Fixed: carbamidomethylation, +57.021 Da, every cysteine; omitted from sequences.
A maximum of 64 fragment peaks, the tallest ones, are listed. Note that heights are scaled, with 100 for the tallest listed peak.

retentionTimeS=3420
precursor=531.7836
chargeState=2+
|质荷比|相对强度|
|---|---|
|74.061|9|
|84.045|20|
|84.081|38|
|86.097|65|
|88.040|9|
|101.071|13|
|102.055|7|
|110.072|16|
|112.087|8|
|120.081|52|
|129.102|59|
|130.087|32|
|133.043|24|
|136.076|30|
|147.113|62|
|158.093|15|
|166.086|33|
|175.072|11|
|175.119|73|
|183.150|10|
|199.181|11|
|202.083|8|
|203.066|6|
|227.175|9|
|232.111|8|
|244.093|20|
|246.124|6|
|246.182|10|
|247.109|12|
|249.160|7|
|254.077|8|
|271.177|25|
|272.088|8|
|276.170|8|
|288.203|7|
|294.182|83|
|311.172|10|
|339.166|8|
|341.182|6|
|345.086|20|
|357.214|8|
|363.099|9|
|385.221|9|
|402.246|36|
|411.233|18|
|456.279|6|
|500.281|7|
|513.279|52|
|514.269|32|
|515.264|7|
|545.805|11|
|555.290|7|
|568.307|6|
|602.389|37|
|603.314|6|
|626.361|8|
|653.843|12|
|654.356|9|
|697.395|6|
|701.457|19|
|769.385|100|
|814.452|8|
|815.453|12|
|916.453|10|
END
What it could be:
- [Delta:H(2)C(2)]-RLDGSVDFK (60%)
- another sequence or form (40%)
Measured neutral mass: 1061.553 Da
Peak identities: imm. K-17 (84.081); imm. L/I (86.097); imm. D (88.040); imm. R-17 (112.087); imm. F (120.081); y1-18 (129.102); y1-17 (130.087); y1 (147.113); y2-18 (276.170); y2 (294.182); b3 (411.233); b5 (555.290); a6 (626.361); b6 (654.356); b7 (769.385); b8 (916.453)

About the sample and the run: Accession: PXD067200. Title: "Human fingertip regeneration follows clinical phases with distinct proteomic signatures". The sample material stems from Homo sapiens. Conditions of this sample: material: wound fluid; clinical group: fingertip amputation wound; treatment: silicone finger cap. The enzyme used for digestion was trypsin. Source instrument: Q Exactive HF.